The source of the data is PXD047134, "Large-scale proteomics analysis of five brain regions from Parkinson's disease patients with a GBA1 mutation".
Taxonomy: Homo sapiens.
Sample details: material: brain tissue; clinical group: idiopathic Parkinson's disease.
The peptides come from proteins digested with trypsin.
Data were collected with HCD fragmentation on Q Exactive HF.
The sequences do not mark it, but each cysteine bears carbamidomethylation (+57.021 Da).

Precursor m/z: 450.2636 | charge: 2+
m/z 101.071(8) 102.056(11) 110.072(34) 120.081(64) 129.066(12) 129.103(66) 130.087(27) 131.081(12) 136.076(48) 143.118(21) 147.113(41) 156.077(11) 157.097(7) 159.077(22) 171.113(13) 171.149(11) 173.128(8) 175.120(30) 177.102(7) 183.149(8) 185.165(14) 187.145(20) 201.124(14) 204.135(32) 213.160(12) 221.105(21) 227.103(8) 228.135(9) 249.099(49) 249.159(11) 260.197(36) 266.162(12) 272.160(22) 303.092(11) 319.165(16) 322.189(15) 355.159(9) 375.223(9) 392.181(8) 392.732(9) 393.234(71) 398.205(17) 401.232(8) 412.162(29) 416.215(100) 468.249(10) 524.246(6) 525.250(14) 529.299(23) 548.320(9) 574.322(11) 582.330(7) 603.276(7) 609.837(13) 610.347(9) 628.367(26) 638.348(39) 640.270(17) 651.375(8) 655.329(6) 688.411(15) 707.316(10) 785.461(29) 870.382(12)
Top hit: TGIVLPN(deam)GK
Confidence in the match: 99%
Modifications: deamidation on N7
Molecular formula: C40H70N10O13
Bonds covered: 7 of 8
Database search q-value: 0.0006
Taxon: Homo sapiens
Precursor neutral mass: 898.513 Da
Order not shown by the fragments: T1-G2
Annotated peaks:
  147.113 y_1
  204.135 y_2
  319.165 y_3
  416.215 y_4
  529.299 y_5
  628.367 y_6
  159.077 b_2
  272.160 b_3
  129.103 y_1-H2O
  130.087 y_1-NH3
  398.205 y_4-H2O
  131.081 a_2